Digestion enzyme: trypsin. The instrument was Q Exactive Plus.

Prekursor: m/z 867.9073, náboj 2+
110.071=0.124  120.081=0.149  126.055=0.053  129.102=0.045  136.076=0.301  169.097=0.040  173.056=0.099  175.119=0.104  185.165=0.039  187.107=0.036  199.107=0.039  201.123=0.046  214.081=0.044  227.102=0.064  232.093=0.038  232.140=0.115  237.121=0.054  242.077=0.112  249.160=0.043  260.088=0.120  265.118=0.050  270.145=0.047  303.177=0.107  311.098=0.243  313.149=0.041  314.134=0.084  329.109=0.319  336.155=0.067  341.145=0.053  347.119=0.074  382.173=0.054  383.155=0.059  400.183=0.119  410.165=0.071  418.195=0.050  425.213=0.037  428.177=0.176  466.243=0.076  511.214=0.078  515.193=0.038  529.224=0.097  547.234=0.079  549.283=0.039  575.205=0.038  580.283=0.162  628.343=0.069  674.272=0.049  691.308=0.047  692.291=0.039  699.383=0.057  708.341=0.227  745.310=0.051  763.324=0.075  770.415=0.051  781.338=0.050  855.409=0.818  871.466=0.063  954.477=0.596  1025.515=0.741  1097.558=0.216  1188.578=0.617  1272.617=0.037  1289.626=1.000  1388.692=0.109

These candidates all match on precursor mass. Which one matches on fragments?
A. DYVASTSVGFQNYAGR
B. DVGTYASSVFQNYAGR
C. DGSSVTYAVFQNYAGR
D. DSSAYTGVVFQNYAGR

DGSSVTYAVFQNYAGR, labeled C.

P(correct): 0.99
Peaks accounted for: y11 at 1289.626, y7 at 855.409, y9 at 1025.515, y10 at 1188.578, y8 at 954.477, b4-H2O at 329.109, immonium Y at 136.076, y6 at 708.341, b5-H2O at 428.177, y5 at 580.283, immonium F at 120.081, b3 at 260.088, y2 at 232.140, b3-H2O at 242.077, y12 at 1388.692, y3 at 303.177, y1 at 175.119, b2 at 173.056, b6-H2O at 529.224, b6 at 547.234, y4 at 466.243, b8-H2O at 763.324, b4 at 347.119, int(TYA) at 336.155, int(TY-CO) at 237.121, int(TY) at 265.118, b8 at 781.338, y6-NH3 at 691.308, int(VT) at 201.123, int(SV-H2O) at 169.097, b7-H2O at 692.291, a3 at 232.093, int(SV) at 187.107